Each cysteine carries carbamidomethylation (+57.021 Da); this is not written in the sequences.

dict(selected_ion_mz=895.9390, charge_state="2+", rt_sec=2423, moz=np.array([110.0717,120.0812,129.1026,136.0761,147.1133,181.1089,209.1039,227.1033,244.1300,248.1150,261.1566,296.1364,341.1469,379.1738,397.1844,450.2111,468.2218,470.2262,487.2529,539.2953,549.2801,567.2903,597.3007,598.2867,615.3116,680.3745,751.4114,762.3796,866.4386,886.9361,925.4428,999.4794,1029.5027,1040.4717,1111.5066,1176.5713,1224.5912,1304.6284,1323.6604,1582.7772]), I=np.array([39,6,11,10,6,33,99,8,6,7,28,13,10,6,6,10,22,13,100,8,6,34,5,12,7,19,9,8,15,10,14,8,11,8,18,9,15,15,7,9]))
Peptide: HASTAVIADYFQPENK (confidence 0.99)
Molecular formula: C80H119N21O26; Calculated monoisotopic mass: 1789.8635 Da; Cleavages seen: 13 of 15; Observed mass: 1789.863 Da
Assigned peaks:
110.07 imm(H)
120.08 imm(F)
129.10 y(1)-H2O
136.08 imm(Y)
147.11 y(1)
181.11 a(2)
209.10 b(2)
227.10 internal PE
244.13 y(2)-NH3
261.16 y(2)
296.14 b(3)
341.15 internal PEN
379.17 b(4)-H2O
397.18 b(4)
450.21 b(5)-H2O
468.22 b(5)
470.23 y(4)-NH3
487.25 y(4)
539.30 a(6)
549.28 b(6)-H2O
567.29 b(6)
597.30 y(5)-H2O
598.29 y(5)-NH3
615.31 y(5)
680.37 b(7)
751.41 b(8)
762.38 y(6)
866.44 b(9)
886.94 precursor-H2O++
925.44 y(7)
1029.50 b(10)
1040.47 y(8)
1111.51 y(9)
1176.57 b(11)
1224.59 y(10)
1304.63 b(12)
1323.66 y(11)
1582.78 y(14)

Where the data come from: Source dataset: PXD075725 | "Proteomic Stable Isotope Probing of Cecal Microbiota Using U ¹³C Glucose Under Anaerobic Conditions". The sample: organism: mouse cecal microbiota; treatment: 100% U-13C glucose labelling; medium: deoxygenated M9 medium with 0.3 g/L sodium thioglycolate; setting: anaerobic incubation. The digesting enzyme was trypsin. Peptides were fragmented with HCD and the spectra were recorded on Orbitrap Fusion Lumos.